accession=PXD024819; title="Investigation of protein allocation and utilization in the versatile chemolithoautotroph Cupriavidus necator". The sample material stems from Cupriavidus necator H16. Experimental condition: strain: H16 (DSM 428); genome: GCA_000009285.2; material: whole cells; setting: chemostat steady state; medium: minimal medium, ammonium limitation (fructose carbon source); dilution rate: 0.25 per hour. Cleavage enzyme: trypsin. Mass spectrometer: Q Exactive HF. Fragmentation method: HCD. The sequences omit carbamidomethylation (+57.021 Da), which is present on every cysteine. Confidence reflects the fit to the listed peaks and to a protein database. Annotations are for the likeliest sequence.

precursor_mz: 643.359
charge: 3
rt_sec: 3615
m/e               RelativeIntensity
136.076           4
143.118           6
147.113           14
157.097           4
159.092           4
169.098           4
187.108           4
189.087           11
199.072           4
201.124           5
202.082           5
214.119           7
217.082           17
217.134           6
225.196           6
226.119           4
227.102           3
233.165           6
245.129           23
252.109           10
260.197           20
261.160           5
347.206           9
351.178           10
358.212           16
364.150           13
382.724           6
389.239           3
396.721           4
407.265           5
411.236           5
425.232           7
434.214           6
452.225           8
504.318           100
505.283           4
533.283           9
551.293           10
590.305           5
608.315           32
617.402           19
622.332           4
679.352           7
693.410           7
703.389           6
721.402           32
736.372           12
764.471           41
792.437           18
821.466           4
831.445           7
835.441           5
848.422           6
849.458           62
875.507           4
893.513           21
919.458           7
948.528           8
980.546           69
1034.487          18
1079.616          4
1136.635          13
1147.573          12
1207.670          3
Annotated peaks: y1+ +K = 147.113, y2+ +I = 260.197, y3+ +F = 407.265, y4+ +P = 504.318, y5+ +L = 617.402, y6+ +F = 764.471, y7+ +E = 893.513, y8+ +S = 980.546, y9+ +V = 1079.616, y10+ +G = 1136.635, y11+ +A = 1207.670, b3+ +GGH = 252.109, b4+ +V = 351.178, b5+ +T = 452.225, b6+ +V = 551.293, b7+ +G = 608.315, b8+ +I = 721.402, b9+ +A = 792.437, b9++ = 396.721, b10+ +G = 849.458, b10++ = 425.232, b11+ +V = 948.528, y7-H2O+ = 875.507, b5-H2O+ = 434.214, b6-H2O+ = 533.283, b7-H2O+ = 590.305, b8-H2O+ = 703.389, b10-H2O+ = 831.445, a10+ = 821.466, internal VG = 157.097, internal VS-H2O = 169.098, internal VS = 187.108, internal SE-CO = 189.087, internal SE-H2O = 199.072, internal VT = 201.124, internal SE = 217.082, internal PF-CO = 217.134, internal FL-CO = 233.165, internal PF = 245.129, internal FL = 261.160, internal FLP = 358.212, internal SEF = 364.150, internal FLPF = 505.283
Top hit: GGHVTVGIAGVSEFLPFIK
ID confidence: 0.99
Mods: none; Chemical formula: C91H142N22O24; Theoretical neutral mass: 1927.0567 Da; Matched intensity: 83%; Bonds covered: 16 of 18; Organism: Cupriavidus necator; Measured neutral mass: 1927.055 Da; Termini: one end was not made by the enzyme; Residues the ladder does not order: G1-H3